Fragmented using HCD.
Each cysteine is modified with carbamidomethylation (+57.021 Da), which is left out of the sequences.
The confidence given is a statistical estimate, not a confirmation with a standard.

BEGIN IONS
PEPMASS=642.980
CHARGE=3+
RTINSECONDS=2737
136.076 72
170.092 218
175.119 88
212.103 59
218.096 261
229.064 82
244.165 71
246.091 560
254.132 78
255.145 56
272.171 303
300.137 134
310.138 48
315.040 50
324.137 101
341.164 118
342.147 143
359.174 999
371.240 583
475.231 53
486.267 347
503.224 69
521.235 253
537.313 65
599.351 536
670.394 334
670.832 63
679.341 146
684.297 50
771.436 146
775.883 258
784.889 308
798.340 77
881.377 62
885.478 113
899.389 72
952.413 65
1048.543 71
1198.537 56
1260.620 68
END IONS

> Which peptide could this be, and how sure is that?
* NMLPGGPPDYNTALDVPR [0.90]

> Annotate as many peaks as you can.
imm Y 136.08, y1 175.12, internal PGG 212.10, a2 218.10, b2-NH3 229.06, b2 246.09, y2-NH3 255.15, y2 272.17, internal PPD 310.14, b3-H2O 341.16, b3-NH3 342.15, b3 359.17, y3 371.24, y4 486.27, internal PGGPPD 521.24, y5 599.35, y6 670.39, y12-NH3++ 670.83, y12++ 679.34, y7 771.44, y15-H2O++ 775.88, y15++ 784.89, y8 885.48, y9 1048.54, y11 1260.62

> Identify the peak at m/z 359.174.
Peak m/z 359.174 -> b3: the first 3 residues (NML), charge 1+.

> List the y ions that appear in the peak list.
y1, y2, y3, y4, y5, y6, y7, y8, y9, y11, y12 and y15.

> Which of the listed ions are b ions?
b2 and b3.

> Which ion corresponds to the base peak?
The ion b3 gives the peak at m/z 359.174; it corresponds to the first 3 residues (NML), charge 1+.